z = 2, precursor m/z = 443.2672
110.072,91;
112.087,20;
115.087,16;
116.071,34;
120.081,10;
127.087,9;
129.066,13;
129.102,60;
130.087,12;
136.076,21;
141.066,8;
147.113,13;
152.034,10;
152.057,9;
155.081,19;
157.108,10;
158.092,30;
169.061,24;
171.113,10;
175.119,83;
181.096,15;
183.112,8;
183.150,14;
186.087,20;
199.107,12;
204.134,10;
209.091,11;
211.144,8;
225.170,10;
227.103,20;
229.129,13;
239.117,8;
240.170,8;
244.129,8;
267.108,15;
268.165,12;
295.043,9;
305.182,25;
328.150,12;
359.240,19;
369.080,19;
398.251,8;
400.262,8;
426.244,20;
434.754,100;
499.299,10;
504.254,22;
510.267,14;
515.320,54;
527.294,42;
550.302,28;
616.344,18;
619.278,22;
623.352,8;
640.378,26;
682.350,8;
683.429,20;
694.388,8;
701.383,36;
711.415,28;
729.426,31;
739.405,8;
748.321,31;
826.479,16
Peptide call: RLQELAR (confidence 99%)
Formula: C37H68N14O11; Precursor mass error: +0.7 ppm; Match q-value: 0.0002; Neutral mass: 884.520 Da; Residues the ladder does not order: none
Marked peaks: 112.087 -> immonium R-NH3 | 157.108 -> y1-H2O | 158.092 -> y1-NH3 | 175.119 -> y1 | 229.129 -> y2-NH3 | 359.240 -> y3 | 398.251 -> b3 | 434.754 -> precursor-NH3^2 | 499.299 -> a4 | 510.267 -> b4-NH3 | 527.294 -> b4 | 616.344 -> y5 | 623.352 -> b5-NH3 | 640.378 -> b5 | 694.388 -> b6-NH3 | 711.415 -> b6 | 729.426 -> y6

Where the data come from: Enzymatic digestion was performed using trypsin. Instrument: Q Exactive (fragmentation by HCD).